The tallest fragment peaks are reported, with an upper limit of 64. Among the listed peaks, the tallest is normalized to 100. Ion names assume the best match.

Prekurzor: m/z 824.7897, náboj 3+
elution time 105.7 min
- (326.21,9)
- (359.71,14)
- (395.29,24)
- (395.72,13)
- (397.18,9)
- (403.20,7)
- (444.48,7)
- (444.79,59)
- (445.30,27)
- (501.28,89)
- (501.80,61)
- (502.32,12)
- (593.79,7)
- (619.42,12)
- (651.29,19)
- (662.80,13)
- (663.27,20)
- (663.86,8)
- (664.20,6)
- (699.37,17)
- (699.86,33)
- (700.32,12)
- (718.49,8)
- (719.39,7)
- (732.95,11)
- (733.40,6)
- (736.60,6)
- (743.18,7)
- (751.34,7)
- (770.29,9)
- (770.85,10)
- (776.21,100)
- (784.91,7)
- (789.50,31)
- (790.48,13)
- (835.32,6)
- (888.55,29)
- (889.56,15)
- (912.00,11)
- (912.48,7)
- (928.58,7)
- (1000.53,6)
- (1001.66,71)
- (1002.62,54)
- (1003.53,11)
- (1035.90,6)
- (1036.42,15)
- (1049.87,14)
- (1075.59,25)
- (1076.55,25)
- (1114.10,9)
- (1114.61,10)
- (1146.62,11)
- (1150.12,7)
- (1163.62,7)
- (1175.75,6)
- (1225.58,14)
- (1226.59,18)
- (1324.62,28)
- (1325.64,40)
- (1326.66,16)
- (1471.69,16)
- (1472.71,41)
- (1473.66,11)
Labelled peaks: 651.29 is y5; 1075.59 is y9; 1146.62 is y10 +A; 1471.69 is y13 +PLD; 619.42 is b4; 718.49 is b5 +V; 359.71 is b5²⁺; 789.50 is b6 +A; 395.29 is b6²⁺; 888.55 is b7 +V; 444.79 is b7²⁺; 1001.66 is b8 +L; 501.28 is b8²⁺; 699.86 is b12²⁺; 912.00 is b16²⁺; 1049.87 is b18²⁺ +EF; 1114.10 is b19²⁺ +Q; 1163.62 is b20²⁺ +V; 733.40 is y6-NH3; 445.30 is b2-H2O; 790.48 is b6 iso1; 889.56 is b7 iso1; 1002.62 is b8 iso1
First choice: [TMTpro]-SAVGVAVLPLDAPVEVEFQVE (high, 90%)
Calculated mass: 2471.3484 Da; Error: -0.5 ppm; Intensity explained: 48%; Backbone bonds with an ion: 11 of 20; Protein match: Endoribonuclease L-PSP/chorismate mutase-like domain-containing protein (KY5_4335, A0A291QD08); Position in protein: 132-152; Taxon: Streptomyces formicae; Cleavage: one end was not made by the enzyme

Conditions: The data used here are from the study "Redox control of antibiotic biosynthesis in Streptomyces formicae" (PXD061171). Species of origin: Streptomyces formicae. The protease here was trypsin. Spectra were recorded on Orbitrap Eclipse using CID fragmentation. The fragment scans are low resolution (about ±0.5 m/z).